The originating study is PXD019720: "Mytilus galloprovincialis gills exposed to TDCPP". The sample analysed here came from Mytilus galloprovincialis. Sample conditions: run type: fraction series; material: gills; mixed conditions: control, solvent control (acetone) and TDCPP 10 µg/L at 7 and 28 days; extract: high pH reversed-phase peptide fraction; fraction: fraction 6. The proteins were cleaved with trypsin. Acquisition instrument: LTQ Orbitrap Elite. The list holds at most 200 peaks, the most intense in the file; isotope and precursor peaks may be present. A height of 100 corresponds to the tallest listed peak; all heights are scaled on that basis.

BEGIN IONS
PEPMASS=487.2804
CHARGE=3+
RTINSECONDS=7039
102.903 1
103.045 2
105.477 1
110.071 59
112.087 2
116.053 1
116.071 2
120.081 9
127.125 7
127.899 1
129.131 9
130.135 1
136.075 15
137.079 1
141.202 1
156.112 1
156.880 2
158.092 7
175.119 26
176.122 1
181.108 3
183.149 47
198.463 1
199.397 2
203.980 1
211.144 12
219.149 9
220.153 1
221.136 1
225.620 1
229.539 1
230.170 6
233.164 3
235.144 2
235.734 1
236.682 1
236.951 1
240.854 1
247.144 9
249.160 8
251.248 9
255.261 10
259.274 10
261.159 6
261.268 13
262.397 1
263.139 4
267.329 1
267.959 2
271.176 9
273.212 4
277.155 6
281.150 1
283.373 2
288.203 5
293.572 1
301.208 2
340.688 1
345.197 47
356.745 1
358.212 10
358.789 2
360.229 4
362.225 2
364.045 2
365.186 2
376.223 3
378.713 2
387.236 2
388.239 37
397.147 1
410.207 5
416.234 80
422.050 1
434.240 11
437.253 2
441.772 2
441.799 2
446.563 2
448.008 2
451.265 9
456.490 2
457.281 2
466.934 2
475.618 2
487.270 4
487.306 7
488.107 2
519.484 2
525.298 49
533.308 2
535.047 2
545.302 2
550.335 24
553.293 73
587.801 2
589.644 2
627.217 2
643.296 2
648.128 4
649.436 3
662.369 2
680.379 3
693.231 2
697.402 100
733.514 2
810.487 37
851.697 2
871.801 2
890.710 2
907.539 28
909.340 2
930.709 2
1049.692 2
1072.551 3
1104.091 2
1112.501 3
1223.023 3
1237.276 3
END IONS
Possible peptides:
  (tmt)-DAHPIFVYLR (prob. 99%)
Formula: C67[13C]4H107N16[15N]O16; Calculated monoisotopic mass: 1458.8186 Da; Explained intensity: 81%
Explained peaks: 175.12: y1 | 288.20: y2 | 451.27: y3 | 550.34: y4 | 697.40: y5 | 810.49: y6 | 907.54: y7 | 345.20: b1 | 416.23: b2 | 553.29: b3 | 158.09: y1-NH3 | 271.18: y2-NH3 | 434.24: y3-NH3 | 533.31: y4-NH3 | 680.38: y5-NH3 | 340.69: y5-NH3²⁺ | 388.24: a2 | 525.30: a3 | 183.15: internal PI-CO | 211.14: internal PI | 219.15: internal FV-CO | 233.16: internal IF-CO | 235.14: internal VY-CO | 247.14: internal FV | 249.16: internal YL-CO | 261.16: internal IF | 263.14: internal VY | 277.16: internal YL | 358.21: internal PIF | 360.23: internal IFV | 376.22: internal VYL | 410.21: internal FVY | 457.28: internal PIFV | 110.07: H immonium | 112.09: R-NH3 immonium | 120.08: F immonium | 136.08: Y immonium | 230.17: tag ion | 127.13: reporter ion | 129.13: reporter ion | 130.14: reporter ion | 137.08: Y immonium iso1 | 176.12: y1 iso1 | 220.15: internal FV-CO iso1